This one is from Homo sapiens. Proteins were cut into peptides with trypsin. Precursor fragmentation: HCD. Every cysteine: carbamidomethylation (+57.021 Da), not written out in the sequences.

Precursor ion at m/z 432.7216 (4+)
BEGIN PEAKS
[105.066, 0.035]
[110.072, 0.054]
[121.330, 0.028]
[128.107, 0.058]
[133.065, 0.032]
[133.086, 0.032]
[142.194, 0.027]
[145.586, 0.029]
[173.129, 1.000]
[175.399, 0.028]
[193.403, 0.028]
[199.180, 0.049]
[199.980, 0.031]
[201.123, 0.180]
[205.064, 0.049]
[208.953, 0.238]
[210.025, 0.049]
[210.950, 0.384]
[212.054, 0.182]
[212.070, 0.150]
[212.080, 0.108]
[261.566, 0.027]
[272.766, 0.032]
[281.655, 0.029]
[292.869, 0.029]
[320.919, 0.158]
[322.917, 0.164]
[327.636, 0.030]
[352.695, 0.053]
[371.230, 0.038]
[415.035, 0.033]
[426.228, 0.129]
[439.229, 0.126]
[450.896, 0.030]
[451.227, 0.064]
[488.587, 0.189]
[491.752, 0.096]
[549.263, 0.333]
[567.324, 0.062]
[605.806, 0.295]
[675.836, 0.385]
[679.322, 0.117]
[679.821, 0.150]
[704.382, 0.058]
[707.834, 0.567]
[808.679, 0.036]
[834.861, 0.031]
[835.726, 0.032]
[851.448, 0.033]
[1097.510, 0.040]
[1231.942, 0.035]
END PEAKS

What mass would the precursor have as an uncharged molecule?
1726.857 Da. Working: subtract the proton mass 1.00728 from the m/z, then multiply by 4.

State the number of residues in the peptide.
Its length is 14 residues.

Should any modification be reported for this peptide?
Yes, it is modified: oxidation on M5.

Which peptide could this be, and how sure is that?
SIIGM(ox)IDMFHKYTR
Chance of being right: 99%

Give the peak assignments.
{"110.072": "Imm-H", "173.129": "a(2)", "201.123": "b(2)", "205.064": "internal GM(ox)", "352.695": "y(5)++", "371.230": "b(4)", "426.228": "y(6)++", "439.229": "y(3)", "491.752": "y(7)++", "549.263": "y(8)++", "567.324": "y(4)", "605.806": "y(9)++", "675.836": "y(11)-CH4SO++", "679.322": "y(10)++", "679.821": "y(10)++ iso1", "704.382": "y(5)", "707.834": "y(11)++", "851.448": "y(6)", "1097.510": "y(8)"}